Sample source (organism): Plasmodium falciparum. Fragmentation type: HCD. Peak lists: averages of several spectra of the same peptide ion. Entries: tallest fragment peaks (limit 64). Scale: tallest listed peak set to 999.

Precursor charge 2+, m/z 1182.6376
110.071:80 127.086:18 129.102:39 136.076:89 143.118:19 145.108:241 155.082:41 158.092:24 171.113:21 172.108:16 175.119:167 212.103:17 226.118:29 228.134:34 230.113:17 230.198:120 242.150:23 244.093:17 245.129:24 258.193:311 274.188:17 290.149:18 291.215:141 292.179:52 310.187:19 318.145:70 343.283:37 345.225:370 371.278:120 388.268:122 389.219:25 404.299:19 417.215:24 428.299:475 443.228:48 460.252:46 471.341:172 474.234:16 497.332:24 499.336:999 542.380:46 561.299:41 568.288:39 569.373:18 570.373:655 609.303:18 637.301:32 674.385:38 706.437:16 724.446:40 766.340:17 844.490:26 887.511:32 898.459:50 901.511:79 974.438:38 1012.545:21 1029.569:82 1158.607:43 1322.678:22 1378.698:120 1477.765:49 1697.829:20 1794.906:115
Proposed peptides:
* (+144.10)-LIGAAPGYVGYEQGGLLTDAVR (prob. 0.99)
Mods: an iTRAQ 4-plex tag on the N-terminus
Molecular formula: C104[13C]3H170N27[15N]O32
Share of listed intensity explained: 85%
Order taken from the database: P6-G7, G10-Y11, G15-L16
Assignments:
- 499.336: b4
- 570.373: b5
- 428.299: b3
- 345.225: y3
- 258.193: b1
- 145.108: intact tag
- 471.341: a4
- 175.119: y1
- 371.278: b2
- 230.198: a1
- 1378.698: y13
- 1794.906: y17
- 136.076: Y immonium
- 1029.569: y10
- 901.511: y9
- 318.145: internal PGY
- 1477.765: y14
- 443.228: y4-NH3
- 542.380: a5
- 460.252: y4
- 1158.607: y11
- 561.299: y5
- 155.082: internal PG
- 724.446: b7
- 674.385: y6
- 343.283: a2
- 228.134: internal GGL
- 637.301: internal PGYVGY
- 887.511: b8
- 226.118: internal APG
- 844.490: y8
- 417.215: internal PGYV
- 158.092: y1-NH3
- 242.150: internal IGA
- 171.113: internal IG
- 1012.545: y10-NH3
- 143.118: internal IG-CO
- 127.086: internal PG-CO
- 274.188: y2
- 706.437: b7-H2O
- 474.234: internal PGYVG